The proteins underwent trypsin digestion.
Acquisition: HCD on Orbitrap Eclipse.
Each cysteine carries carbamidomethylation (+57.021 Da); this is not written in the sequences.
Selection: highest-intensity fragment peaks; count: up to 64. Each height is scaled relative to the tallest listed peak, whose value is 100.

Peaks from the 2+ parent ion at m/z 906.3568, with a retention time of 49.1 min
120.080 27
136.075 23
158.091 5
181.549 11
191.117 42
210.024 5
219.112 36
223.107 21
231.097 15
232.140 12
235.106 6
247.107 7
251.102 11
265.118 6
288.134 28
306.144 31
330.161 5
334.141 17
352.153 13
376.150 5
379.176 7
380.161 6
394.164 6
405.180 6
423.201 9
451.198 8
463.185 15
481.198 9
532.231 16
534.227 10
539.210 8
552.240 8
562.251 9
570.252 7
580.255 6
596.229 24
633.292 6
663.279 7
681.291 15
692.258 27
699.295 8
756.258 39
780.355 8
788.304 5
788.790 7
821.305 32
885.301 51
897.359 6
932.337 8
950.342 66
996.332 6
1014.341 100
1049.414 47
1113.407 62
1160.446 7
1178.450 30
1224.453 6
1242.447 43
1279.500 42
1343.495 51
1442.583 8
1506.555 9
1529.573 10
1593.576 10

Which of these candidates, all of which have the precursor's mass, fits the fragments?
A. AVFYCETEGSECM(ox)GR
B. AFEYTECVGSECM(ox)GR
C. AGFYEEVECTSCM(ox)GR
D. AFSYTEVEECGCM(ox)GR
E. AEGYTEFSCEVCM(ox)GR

D, i.e. AFSYTEVEECGCM(ox)GR.

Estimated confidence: 99%
Fragment assignments: 120.080 is Imm-F; 136.075 is Imm-Y; 158.091 is y1-NH3; 191.117 is a2; 219.112 is b2; 223.107 is SY-CO internal; 231.097 is TE internal; 232.140 is y2; 235.106 is FS internal; 247.107 is YT-H2O internal; 251.102 is SY internal; 265.118 is YT internal; 288.134 is b3-H2O; 306.144 is b3; 379.176 is y3; 451.198 is b4-H2O; 532.231 is y5-CH4SO; 539.210 is y4; 552.240 is b5-H2O; 570.252 is b5; 596.229 is y5; 681.291 is b6-H2O; 692.258 is y6-CH4SO; 699.295 is b6; 756.258 is y6; 780.355 is b7-H2O; 788.304 is y13-H2O^2; 788.790 is y13-NH3^2; 821.305 is y7-CH4SO; 885.301 is y7; 897.359 is p-H2O^2; 950.342 is y8-CH4SO; 996.332 is y8-H2O; 1014.341 is y8; 1049.414 is y9-CH4SO; 1113.407 is y9; 1178.450 is y10-CH4SO; 1224.453 is y10-H2O; 1242.447 is y10; 1279.500 is y11-CH4SO; 1343.495 is y11; 1506.555 is y12; 1593.576 is y13